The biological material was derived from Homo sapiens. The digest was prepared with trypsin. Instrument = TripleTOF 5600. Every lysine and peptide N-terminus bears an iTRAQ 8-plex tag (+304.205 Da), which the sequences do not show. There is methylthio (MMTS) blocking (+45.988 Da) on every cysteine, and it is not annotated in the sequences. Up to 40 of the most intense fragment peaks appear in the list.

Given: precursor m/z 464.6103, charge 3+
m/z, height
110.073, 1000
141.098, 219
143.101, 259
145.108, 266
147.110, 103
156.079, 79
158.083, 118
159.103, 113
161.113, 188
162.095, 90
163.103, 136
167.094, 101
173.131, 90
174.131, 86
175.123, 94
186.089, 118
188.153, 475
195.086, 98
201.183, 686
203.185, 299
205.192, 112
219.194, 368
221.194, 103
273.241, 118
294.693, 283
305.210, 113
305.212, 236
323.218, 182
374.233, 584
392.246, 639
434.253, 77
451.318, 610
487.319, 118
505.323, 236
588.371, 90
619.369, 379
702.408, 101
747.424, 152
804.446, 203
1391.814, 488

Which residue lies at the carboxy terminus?
It is lysine (K).

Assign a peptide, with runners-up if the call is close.
1) SINAGGHK: 99%

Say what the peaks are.
immonium H 110.073, y2++ 294.693, cleaved tag 305.210, b1 392.246, y1 451.318, b2-H2O 487.319, b2 505.323, y2 588.371, b3 619.369, y4 702.408, b5 747.424, b6 804.446, precursor 1391.814

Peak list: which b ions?
b1, b2, b3, b5 and b6.

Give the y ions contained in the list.
y1, y2 and y4.

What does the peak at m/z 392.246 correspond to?
The signal at m/z 392.246 is annotated b1: the first residue (S), charge 1+.